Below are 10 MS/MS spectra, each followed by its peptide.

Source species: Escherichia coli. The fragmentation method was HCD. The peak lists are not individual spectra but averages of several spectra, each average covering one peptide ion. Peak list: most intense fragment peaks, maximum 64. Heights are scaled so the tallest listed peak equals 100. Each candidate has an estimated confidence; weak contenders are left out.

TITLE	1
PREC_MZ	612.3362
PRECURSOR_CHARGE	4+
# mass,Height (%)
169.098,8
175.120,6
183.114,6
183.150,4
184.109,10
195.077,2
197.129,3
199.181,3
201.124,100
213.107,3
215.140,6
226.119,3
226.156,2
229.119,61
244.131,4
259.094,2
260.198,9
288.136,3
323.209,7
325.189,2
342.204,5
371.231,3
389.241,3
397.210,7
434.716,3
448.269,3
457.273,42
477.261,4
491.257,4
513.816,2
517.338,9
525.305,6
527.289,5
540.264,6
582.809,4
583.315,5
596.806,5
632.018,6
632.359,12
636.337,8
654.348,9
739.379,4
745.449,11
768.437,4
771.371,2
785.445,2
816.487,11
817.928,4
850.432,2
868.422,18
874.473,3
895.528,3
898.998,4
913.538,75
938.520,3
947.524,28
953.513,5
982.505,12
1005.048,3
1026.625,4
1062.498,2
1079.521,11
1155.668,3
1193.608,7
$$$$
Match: DLLPNPPKTWEEIPALDKELK
ID confidence: 99%
Other possibilities: -
Matched peaks: 169.098 is internal PA, 201.124 is a2, 226.156 is internal PK, 229.119 is b2, 244.131 is internal DK, 259.094 is internal EE, 260.198 is y2, 288.136 is internal TW, 323.209 is internal PPK, 325.189 is internal LPN, 342.204 is b3, 371.231 is y3-H2O, 389.241 is y3, 397.210 is internal PALD, 448.269 is y8-H2O^2, 457.273 is y8^2, 513.816 is y9^2, 517.338 is y4, 525.305 is internal PALDK, 632.018 is y16^3, 632.359 is y5, 654.348 is internal PALDKE, 739.379 is internal PPKTWE, 745.449 is y6, 771.371 is internal PKTWEE, 816.487 is y7, 895.528 is y8-H2O, 898.998 is y15^2, 913.538 is y8, 938.520 is y16-H2O^2, 947.524 is y16^2, 1026.625 is y9, 1155.668 is y10

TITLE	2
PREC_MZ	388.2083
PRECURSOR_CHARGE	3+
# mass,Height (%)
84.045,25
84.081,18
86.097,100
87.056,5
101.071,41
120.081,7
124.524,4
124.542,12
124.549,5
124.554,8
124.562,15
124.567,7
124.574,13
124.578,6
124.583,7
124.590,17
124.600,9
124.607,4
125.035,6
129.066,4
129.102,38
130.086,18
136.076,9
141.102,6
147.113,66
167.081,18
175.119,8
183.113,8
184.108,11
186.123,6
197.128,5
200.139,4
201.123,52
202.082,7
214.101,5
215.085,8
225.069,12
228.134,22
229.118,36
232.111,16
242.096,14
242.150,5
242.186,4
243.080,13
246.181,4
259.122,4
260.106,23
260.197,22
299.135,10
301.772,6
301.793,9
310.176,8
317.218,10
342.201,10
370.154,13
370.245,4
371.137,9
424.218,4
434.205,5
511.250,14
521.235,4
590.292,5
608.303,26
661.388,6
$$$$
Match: DLLNVPSNYK
ID confidence: 99%
Other possibilities: -
Matched peaks: 84.081 is imm(K-NH3), 86.097 is imm(L/I), 87.056 is imm(N), 129.102 is y1-H2O, 130.086 is y1-NH3, 136.076 is imm(Y), 147.113 is y1, 201.123 is a2, 229.118 is b2, 299.135 is internal PSN, 310.176 is y2, 342.201 is b3, 424.218 is y3, 511.250 is y4, 590.292 is y5-H2O, 608.303 is y5

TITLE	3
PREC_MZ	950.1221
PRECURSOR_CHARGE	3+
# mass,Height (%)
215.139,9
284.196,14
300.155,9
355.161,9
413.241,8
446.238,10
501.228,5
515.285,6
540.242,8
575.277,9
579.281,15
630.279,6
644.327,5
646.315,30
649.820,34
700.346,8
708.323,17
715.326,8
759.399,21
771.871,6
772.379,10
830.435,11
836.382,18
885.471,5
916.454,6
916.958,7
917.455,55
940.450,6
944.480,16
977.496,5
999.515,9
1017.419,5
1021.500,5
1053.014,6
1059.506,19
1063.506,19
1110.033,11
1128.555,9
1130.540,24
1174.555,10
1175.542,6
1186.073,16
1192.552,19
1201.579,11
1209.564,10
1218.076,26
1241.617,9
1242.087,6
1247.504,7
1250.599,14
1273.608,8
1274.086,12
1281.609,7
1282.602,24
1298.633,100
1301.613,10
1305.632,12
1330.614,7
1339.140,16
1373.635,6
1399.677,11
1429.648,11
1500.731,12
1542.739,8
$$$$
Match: AVIESEN[Deamidated]SAERDQLLENLQEGM[Oxidation]EVK
ID confidence: 90%
Other possibilities: -
Matched peaks: 284.196 is b3, 413.241 is b4, 515.285 is y5-CH4SO, 579.281 is y5, 644.327 is y6-CH4SO, 708.323 is y6, 772.379 is y7-CH4SO, 836.382 is y7, 885.471 is y8-CH4SO, 999.515 is y9-CH4SO, 1053.014 is y18^2, 1063.506 is y9, 1128.555 is y10-CH4SO, 1192.552 is y10, 1209.564 is y21-H2O^2, 1274.086 is y22-H2O^2, 1305.632 is y11, 1330.614 is y23-H2O^2

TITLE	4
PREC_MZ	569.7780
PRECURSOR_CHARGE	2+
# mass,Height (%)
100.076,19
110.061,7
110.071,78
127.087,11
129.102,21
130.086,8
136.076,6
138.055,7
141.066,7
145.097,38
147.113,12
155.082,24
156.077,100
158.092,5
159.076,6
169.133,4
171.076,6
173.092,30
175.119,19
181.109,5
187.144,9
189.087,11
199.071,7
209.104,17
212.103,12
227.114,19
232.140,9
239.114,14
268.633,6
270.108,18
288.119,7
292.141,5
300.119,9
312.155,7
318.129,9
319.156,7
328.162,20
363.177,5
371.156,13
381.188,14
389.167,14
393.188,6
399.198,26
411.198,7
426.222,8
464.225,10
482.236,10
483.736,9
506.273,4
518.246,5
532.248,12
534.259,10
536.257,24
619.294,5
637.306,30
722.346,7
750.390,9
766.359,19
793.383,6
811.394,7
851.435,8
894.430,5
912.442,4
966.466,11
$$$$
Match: ATDTLTHATAH
ID confidence: 99%
Other possibilities: -
Matched peaks: 110.071 is imm(H), 145.097 is a2, 155.082 is b2-H2O, 156.077 is y1, 173.092 is b2, 209.104 is y2-H2O, 227.114 is y2, 239.114 is internal TH, 268.633 is y5^2, 270.108 is b3-H2O, 288.119 is b3, 300.119 is internal TDT-H2O, 318.129 is internal TDT, 319.156 is y6^2, 328.162 is y3, 371.156 is b4-H2O, 381.188 is y4-H2O, 389.167 is b4, 399.198 is y4, 411.198 is internal THAT, 426.222 is y8^2, 483.736 is y9^2, 518.246 is y5-H2O, 534.259 is y10^2, 536.257 is y5, 619.294 is y6-H2O, 637.306 is y6, 722.346 is b7-H2O, 750.390 is y7, 793.383 is b8-H2O, 811.394 is b8, 851.435 is y8, 894.430 is b9-H2O, 912.442 is b9, 966.466 is y9

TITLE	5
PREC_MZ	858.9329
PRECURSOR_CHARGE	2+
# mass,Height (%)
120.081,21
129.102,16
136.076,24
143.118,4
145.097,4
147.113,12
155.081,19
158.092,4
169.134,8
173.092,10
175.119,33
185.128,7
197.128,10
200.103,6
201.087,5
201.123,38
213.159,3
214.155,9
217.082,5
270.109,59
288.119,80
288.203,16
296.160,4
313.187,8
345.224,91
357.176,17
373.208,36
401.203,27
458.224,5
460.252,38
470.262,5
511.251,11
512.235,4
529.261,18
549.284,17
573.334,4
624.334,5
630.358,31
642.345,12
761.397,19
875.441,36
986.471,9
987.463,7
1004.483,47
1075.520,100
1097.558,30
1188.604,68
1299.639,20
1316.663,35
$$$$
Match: ATDIQLAENMGIN[Deamidated]GLR
ID confidence: 99%
Other possibilities: -
Matched peaks: 145.097 is a2, 155.081 is b2-H2O, 158.092 is y1-NH3, 173.092 is b2, 175.119 is y1, 185.128 is internal LA, 201.087 is internal AE, 217.082 is internal TD, 270.109 is b3-H2O, 288.119 is b3, 288.203 is y2, 313.187 is internal QLA, 345.224 is y3, 357.176 is internal DIQ, 373.208 is a4, 401.203 is b4, 458.224 is internal TDIQ, 460.252 is y4, 470.262 is internal DIQL, 511.251 is b5-H2O, 512.235 is b5-NH3, 529.261 is b5, 573.334 is y5, 624.334 is b6-H2O, 630.358 is y6, 642.345 is b6, 761.397 is y7, 875.441 is y8, 986.471 is y9-H2O, 987.463 is y9-NH3, 1004.483 is y9, 1075.520 is y10, 1188.604 is y11, 1299.639 is y12-NH3, 1316.663 is y12

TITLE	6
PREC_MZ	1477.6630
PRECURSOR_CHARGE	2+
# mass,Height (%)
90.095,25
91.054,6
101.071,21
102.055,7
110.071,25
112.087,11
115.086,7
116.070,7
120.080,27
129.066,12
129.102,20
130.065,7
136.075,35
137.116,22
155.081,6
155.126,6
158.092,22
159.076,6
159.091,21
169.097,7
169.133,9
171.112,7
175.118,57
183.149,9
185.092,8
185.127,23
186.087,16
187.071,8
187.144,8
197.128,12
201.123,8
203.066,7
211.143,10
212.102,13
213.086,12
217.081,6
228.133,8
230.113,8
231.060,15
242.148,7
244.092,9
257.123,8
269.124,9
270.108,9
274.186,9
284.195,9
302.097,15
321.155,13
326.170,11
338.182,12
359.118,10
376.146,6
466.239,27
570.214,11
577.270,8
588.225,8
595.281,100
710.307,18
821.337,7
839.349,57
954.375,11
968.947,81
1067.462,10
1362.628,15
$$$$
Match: DDAGQTLTTDWVQWNRLDEDEQYR
ID confidence: 99%
Other possibilities: -
Matched peaks: 101.071 is imm(Q), 102.055 is imm(E), 112.087 is imm(R-NH3), 129.066 is internal AG, 136.075 is imm(Y), 158.092 is y1-NH3, 159.076 is internal DA-CO, 159.091 is imm(W), 175.118 is y1, 186.087 is internal GQ, 187.071 is internal DA, 203.066 is a2, 212.102 is internal QT-H2O, 217.081 is internal TD, 228.133 is internal VQ, 230.113 is internal QT, 231.060 is b2, 244.092 is internal DAG, 257.123 is internal AGQ, 302.097 is b3, 321.155 is y2-NH3, 338.182 is y2, 359.118 is b4, 466.239 is y3, 570.214 is b6-H2O, 577.270 is y4-H2O, 588.225 is b6, 595.281 is y4, 710.307 is y5, 821.337 is y6-H2O, 839.349 is y6, 954.375 is y7, 968.947 is y14^2, 1067.462 is y8, 1362.628 is y22^2

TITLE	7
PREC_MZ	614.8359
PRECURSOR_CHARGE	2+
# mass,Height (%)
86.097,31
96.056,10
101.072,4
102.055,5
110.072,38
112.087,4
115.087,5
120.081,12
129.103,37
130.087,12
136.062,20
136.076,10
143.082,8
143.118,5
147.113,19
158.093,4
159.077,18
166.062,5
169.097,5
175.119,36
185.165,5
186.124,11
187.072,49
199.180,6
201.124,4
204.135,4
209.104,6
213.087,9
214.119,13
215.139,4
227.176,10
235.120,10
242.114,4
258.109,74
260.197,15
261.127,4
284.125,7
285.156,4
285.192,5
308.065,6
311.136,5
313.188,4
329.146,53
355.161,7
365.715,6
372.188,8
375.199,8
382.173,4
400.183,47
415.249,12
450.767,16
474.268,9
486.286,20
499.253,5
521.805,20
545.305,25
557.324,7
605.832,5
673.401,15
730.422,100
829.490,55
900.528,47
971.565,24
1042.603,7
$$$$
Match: DAAAAVGKAVAER
ID confidence: 99%
Other possibilities: -
Matched peaks: 102.055 is imm(E), 112.087 is imm(R-NH3), 115.087 is internal AA-CO, 143.082 is internal AA, 158.093 is y1-NH3, 159.077 is a2, 175.119 is y1, 186.124 is internal GK, 187.072 is b2, 214.119 is internal AAA, 258.109 is b3, 285.156 is internal AAAA, 285.192 is internal VGK, 311.136 is b4-H2O, 313.188 is internal AAAV, 329.146 is b4, 365.715 is y7^2, 372.188 is a5, 375.199 is y3, 382.173 is b5-H2O, 400.183 is b5, 415.249 is y8^2, 450.767 is y9^2, 474.268 is y4, 486.286 is y10^2, 499.253 is b6, 521.805 is y11^2, 545.305 is y5, 557.324 is y12^2, 605.832 is prec-H2O^2, 673.401 is y6, 730.422 is y7, 829.490 is y8, 900.528 is y9, 971.565 is y10, 1042.603 is y11

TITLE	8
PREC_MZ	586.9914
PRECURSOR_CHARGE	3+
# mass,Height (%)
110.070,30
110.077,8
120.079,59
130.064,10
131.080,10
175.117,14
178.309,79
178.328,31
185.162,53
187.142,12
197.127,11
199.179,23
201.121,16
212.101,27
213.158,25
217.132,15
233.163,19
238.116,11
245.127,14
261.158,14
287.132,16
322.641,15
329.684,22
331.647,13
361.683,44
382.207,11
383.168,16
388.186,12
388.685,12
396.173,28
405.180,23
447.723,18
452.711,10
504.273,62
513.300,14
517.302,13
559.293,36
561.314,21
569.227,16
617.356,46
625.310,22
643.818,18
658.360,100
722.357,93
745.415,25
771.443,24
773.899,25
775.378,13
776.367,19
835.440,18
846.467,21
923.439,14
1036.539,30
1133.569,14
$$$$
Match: ASAGLIISEATQISAQAK
ID confidence: 90%
Other possibilities: -
Matched peaks: 131.080 is a2, 201.121 is y2-NH3, 212.101 is b3-H2O, 287.132 is b4, 382.207 is b5-H2O, 504.273 is y5, 513.300 is b6, 617.356 is y6, 745.415 is y7, 846.467 is y8, 1133.569 is y11

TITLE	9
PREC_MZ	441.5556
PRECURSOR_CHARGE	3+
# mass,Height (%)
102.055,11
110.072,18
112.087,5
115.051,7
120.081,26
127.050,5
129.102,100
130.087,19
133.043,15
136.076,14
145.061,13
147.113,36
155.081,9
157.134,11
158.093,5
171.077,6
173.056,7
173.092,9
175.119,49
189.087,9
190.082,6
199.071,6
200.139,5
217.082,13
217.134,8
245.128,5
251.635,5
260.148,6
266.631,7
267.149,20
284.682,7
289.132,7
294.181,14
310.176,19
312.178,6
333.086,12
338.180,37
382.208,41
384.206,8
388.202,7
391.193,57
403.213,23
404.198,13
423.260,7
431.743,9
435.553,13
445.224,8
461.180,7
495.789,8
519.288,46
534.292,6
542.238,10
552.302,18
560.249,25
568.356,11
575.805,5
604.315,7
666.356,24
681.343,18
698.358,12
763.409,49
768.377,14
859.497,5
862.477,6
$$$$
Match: DGC[Carbamidomethyl]KVPFKSER
ID confidence: 99%
Other possibilities: -
Matched peaks: 102.055 is imm(E), 112.087 is imm(R-NH3), 120.081 is imm(F), 133.043 is imm(C(cam)), 145.061 is a2, 158.093 is y1-NH3, 173.056 is b2, 175.119 is y1, 189.087 is internal SE-CO, 199.071 is internal SE-H2O, 217.082 is internal SE, 217.134 is internal PF-CO, 245.128 is internal PF, 251.635 is y4-NH3^2, 260.148 is y4^2, 289.132 is internal C[Carbamidomethyl]K, 333.086 is b3, 382.208 is y6^2, 384.206 is y9^3, 388.202 is internal C[Carbamidomethyl]KV, 391.193 is y3, 403.213 is y10^3, 431.743 is y7^2, 435.553 is prec-H2O^3, 445.224 is internal GC[Carbamidomethyl]KV, 461.180 is b4, 495.789 is y8^2, 519.288 is y4, 542.238 is b5-H2O, 560.249 is b5, 575.805 is y9^2, 604.315 is y10^2, 666.356 is y5, 763.409 is y6, 862.477 is y7

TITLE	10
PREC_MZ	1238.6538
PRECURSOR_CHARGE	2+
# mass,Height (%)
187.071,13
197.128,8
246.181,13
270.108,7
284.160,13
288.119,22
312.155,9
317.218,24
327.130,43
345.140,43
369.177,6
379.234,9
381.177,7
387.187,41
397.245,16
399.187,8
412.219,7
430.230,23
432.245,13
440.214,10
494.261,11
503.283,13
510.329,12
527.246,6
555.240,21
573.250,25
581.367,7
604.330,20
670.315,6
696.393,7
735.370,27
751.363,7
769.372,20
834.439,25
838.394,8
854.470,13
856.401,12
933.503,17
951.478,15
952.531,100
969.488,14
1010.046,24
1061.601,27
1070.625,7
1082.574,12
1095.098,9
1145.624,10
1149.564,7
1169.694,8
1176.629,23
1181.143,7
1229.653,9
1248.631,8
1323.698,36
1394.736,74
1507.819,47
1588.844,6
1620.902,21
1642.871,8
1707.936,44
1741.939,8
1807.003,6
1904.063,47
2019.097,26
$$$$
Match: DATGIDPVSLIAFDKVVMTADAVK
ID confidence: 99%
Other possibilities: -
Matched peaks: 187.071 is b2, 197.128 is internal PV, 246.181 is y2, 270.108 is b3-H2O, 284.160 is internal PVS, 288.119 is b3, 312.155 is internal DPV, 317.218 is y3, 327.130 is b4-H2O, 345.140 is b4, 387.187 is internal TGID, 397.245 is internal PVSL, 399.187 is internal DPVS, 432.245 is y4, 440.214 is b5-H2O, 503.283 is y5, 510.329 is internal PVSLI, 555.240 is b6-H2O, 573.250 is b6, 581.367 is internal PVSLIA, 604.330 is y6, 735.370 is y7, 751.363 is b8-H2O, 769.372 is b8, 834.439 is y8, 838.394 is b9-H2O, 854.470 is y16^2, 856.401 is b9, 933.503 is y9, 951.478 is b10-H2O, 952.531 is y18^2, 969.488 is b10, 1010.046 is y19^2, 1061.601 is y10, 1082.574 is b11, 1095.098 is y21^2, 1145.624 is y22^2, 1176.629 is y11, 1181.143 is y23^2, 1229.653 is prec-H2O^2, 1323.698 is y12, 1394.736 is y13, 1507.819 is y14, 1620.902 is y15, 1642.871 is b16, 1707.936 is y16, 1741.939 is b17, 1807.003 is y17, 1904.063 is y18, 2019.097 is y19